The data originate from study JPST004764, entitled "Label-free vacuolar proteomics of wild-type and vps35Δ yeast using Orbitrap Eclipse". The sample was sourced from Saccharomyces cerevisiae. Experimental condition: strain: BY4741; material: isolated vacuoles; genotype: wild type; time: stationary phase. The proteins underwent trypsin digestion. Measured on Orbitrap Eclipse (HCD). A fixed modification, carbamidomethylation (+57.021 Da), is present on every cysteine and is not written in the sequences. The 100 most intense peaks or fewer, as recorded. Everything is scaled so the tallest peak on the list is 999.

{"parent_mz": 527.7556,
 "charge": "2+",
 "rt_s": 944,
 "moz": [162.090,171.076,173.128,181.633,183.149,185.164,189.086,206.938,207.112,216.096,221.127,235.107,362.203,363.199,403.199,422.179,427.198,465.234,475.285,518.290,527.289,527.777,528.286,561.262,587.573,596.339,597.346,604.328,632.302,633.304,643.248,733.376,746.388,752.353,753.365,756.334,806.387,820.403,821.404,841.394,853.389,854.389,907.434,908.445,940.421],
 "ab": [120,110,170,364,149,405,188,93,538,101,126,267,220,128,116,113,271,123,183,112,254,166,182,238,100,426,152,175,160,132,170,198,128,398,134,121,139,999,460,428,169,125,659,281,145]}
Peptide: FSSEELSQK (very strong, 99%)
PTMs: none
Chemical formula: C45H71N11O18
Monoisotopic mass: 1053.4979 Da
Precursor mass error: -1.1 ppm
Explained intensity: 38%
Bond coverage: 6 of 8
Observed mass: 1053.497 Da
Peptide ends: one end was not made by the enzyme
Interpreted peaks:
362.203: y3
475.285: y4
604.328: y5
733.376: y6
820.403: y7
907.434: y8
235.107: b2
207.112: a2
821.404: y7 isotope
908.445: y8 isotope